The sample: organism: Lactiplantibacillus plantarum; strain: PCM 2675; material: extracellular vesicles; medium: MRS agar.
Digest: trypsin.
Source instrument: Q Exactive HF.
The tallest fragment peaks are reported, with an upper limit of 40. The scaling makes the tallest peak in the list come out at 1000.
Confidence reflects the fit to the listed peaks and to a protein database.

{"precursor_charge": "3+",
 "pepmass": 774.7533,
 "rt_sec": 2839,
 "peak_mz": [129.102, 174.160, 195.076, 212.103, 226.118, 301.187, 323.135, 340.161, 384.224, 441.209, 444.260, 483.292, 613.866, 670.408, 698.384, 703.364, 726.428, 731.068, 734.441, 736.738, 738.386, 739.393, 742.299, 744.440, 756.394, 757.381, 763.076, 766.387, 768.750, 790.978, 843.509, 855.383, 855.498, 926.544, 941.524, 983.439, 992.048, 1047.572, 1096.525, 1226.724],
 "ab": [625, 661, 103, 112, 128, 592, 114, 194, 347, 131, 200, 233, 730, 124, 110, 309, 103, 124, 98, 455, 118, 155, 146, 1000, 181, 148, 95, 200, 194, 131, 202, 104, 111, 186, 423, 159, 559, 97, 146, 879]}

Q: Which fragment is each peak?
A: 744.440: y7 | 1226.724: y12 | 613.866: y12(2+) | 129.102: y1-H2O | 301.187: y3 | 992.048: y19(2+) | 736.738: y21(3+) | 941.524: y18(2+) | 384.224: PASK internal | 483.292: PASKV internal | 843.509: y8 | 444.260: PAFK internal | 768.750: p-H2O(3+) | 340.161: b3 | 983.439: b9 | 1096.525: b10 | 742.299: b7 | 790.978: y15(2+) | 441.209: b4 | 226.118: PQ internal | 670.408: y13(2+) | 323.135: b3-NH3 | 212.103: b2 | 855.498: y16(2+) | 855.383: b8 | 195.076: b2-NH3 | 734.441: y14(2+) | 1047.572: y20-NH3(2+)

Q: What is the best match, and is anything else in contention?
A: NPQTGDEIQIPASKVPAFKPGK
How sure: 99%
Other possibilities: none